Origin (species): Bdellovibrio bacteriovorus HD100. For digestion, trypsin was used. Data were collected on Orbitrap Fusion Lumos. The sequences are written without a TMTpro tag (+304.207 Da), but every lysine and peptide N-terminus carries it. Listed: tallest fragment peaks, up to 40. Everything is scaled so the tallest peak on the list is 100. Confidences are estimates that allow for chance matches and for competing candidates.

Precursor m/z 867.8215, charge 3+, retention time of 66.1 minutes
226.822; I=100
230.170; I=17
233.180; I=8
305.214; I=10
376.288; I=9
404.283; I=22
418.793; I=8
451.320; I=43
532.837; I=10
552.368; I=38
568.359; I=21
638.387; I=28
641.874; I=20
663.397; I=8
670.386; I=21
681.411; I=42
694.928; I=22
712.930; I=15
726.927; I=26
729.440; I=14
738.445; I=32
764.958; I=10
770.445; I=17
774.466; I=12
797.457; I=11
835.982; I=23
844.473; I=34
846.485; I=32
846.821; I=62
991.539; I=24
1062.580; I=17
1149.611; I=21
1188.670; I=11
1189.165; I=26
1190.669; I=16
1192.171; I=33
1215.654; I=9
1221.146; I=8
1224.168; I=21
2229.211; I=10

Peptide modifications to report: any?
Yes; oxidation on M7.

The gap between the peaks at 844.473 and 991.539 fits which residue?
The separation is 147.066, consistent with phenylalanine (F) at residue mass 147.068.

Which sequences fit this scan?
  VKGGNAM(ox)GLSAFYETK (0.99)

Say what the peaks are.
451.320 is y1, 552.368 is y2, 681.411 is y3, 844.473 is y4, 991.539 is y5, 1062.580 is y6, 1149.611 is y7, 404.283 is b1, 418.793 is b2^2, 532.837 is b5^2, 568.359 is b6^2, 641.874 is b7^2, 670.386 is b8^2, 726.927 is b9^2, 770.445 is b10^2, 663.397 is y3-18, 797.457 is b11-17^2, 376.288 is a1, 846.485 is precursor-64^3, 305.214 is whole tag, 846.821 is precursor-64^3 13C

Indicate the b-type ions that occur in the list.
b1, b2, b5, b6, b7, b8, b9 and b10.